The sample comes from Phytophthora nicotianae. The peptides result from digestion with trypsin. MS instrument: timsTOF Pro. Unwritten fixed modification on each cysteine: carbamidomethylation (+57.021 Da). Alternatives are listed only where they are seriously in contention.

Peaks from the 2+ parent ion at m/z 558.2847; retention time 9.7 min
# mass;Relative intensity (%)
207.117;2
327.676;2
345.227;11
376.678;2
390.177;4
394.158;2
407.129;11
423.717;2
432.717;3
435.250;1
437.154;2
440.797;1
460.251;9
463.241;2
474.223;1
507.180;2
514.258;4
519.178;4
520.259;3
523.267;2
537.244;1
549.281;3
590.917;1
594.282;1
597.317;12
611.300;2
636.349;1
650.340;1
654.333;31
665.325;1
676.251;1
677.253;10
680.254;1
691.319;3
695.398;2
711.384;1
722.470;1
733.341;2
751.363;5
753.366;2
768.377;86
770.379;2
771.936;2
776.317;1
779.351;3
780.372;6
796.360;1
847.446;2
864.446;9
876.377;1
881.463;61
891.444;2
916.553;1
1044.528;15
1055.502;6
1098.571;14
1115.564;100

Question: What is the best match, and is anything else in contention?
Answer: AYINGHDLGR - 0.99

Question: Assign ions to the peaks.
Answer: a2 at 207.117, y6++ at 327.676, y3 at 345.227, y8-NH3++ at 432.717, y4 at 460.251, y9-NH3++ at 514.258, p-H2O++ at 549.281, y5 at 597.317, y6 at 654.333, y7-NH3 at 751.363, y7 at 768.377, y8-NH3 at 864.446, y8 at 881.463, y9 at 1044.528, p at 1115.564

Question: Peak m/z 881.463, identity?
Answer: That peak, m/z 881.463, is y8: the last 8 residues (INGHDLGR), charge 1+.

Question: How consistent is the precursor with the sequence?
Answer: The deviation from the calculated m/z of 558.2833 is +2.6 ppm.

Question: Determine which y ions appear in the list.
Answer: y3, y4, y5, y6, y7, y8 and y9.

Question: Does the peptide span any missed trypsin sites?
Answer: No missed cleavages.